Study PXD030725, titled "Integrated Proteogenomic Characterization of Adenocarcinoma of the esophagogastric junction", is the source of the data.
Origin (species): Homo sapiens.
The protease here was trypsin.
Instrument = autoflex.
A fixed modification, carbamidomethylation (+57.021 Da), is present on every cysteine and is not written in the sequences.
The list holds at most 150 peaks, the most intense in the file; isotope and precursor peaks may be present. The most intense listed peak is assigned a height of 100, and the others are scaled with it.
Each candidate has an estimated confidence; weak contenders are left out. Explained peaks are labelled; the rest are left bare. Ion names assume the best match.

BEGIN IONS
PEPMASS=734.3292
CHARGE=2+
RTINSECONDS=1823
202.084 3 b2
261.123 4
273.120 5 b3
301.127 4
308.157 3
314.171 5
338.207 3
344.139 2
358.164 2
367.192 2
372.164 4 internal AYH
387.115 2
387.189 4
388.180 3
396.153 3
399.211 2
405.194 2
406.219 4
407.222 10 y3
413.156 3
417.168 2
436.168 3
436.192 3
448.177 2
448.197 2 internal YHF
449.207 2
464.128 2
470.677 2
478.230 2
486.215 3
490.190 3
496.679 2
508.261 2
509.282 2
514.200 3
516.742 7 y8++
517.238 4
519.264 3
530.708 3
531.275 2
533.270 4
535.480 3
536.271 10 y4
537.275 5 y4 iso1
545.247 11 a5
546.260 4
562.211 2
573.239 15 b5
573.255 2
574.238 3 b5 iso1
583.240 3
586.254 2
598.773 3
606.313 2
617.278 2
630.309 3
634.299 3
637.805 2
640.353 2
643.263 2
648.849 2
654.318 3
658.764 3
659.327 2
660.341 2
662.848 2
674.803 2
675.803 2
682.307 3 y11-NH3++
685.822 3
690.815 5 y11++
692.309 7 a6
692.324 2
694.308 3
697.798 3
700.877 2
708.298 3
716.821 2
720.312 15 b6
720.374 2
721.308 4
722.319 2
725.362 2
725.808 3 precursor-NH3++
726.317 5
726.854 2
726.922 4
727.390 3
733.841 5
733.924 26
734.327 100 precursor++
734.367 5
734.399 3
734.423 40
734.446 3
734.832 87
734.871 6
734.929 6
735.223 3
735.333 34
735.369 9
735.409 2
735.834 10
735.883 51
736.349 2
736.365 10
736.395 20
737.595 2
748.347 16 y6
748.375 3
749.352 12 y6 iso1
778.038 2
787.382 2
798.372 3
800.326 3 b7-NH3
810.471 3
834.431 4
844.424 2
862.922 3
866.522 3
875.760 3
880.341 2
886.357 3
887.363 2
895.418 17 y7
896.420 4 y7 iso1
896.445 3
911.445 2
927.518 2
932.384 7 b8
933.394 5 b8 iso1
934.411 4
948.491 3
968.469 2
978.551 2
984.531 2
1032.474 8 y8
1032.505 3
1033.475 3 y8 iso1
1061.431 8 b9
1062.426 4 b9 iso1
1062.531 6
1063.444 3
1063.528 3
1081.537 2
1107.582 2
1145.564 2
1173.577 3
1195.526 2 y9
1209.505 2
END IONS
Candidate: SNAYHFPDEPYK (confidence 99%)
Elemental formula: C68H90N16O21; Precursor mass error: -1.9 ppm; Bonds covered: 8 of 11; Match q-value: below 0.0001; Order taken from the database: P7-D8, P10-K12